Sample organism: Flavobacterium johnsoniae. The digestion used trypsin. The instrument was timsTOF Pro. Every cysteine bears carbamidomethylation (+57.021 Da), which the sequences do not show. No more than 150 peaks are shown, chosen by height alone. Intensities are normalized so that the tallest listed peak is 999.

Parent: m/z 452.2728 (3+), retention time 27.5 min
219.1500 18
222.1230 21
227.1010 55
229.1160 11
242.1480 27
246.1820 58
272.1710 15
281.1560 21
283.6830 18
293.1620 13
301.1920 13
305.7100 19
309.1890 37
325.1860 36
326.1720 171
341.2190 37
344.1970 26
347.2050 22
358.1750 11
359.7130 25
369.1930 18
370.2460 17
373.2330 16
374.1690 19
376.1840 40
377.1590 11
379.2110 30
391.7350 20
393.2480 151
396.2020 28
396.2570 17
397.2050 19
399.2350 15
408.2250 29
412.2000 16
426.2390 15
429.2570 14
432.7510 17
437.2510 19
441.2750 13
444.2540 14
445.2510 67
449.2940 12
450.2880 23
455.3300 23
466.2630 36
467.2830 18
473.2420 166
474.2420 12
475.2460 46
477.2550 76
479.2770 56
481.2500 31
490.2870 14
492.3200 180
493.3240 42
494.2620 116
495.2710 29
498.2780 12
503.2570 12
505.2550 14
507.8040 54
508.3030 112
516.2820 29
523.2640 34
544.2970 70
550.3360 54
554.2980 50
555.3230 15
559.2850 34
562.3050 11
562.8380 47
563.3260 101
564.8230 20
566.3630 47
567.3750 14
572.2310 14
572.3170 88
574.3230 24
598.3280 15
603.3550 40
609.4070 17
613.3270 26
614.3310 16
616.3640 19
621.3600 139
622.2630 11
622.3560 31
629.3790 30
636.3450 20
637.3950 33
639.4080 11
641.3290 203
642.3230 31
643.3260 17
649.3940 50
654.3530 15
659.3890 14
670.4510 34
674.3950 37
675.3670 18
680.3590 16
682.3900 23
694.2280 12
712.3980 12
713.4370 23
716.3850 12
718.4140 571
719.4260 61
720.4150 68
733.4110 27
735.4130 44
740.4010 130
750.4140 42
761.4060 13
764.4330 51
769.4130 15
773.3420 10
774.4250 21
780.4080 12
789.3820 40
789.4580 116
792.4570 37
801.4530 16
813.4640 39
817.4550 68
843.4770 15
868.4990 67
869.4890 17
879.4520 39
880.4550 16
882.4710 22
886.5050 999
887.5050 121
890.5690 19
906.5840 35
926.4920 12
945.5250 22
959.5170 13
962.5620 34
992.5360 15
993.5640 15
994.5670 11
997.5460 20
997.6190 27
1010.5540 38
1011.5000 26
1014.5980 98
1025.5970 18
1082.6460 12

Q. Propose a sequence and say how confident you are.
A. VLQKPAPEVFVK
Confidence: 99%
Alternatives: none found

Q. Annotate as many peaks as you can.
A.
y2 246.1820
y3 393.2480
y4 492.3200
y5 621.3600
y6 718.4140
y6++ 359.7130
y7 789.4580
y8 886.5050
y9 1014.5980
y9++ 507.8040
b3 341.2190
b5 566.3630
b5++ 283.6830
b6 637.3950
b9 962.5620
b10++ 555.3230
y5-H2O 603.3550
y8-H2O 868.4990
y8-NH3 869.4890
y10-H2O++ 562.8380
y10-NH3++ 563.3260
b9-NH3 945.5250
a6 609.4070
int(PE) 227.1010
int(LQ) 242.1480
int(PEV) 326.1720
int(EVF-H2O) 358.1750
int(LQK) 370.2460
int(EVF) 376.1840
int(PEVF) 473.2420
int(PAPEV) 494.2620
int(PAPEVF) 641.3290
int(PEVF) M+1 474.2420
y4 M+1 493.3240
y8 M+1 887.5050

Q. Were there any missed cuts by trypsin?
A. The peptide contains none.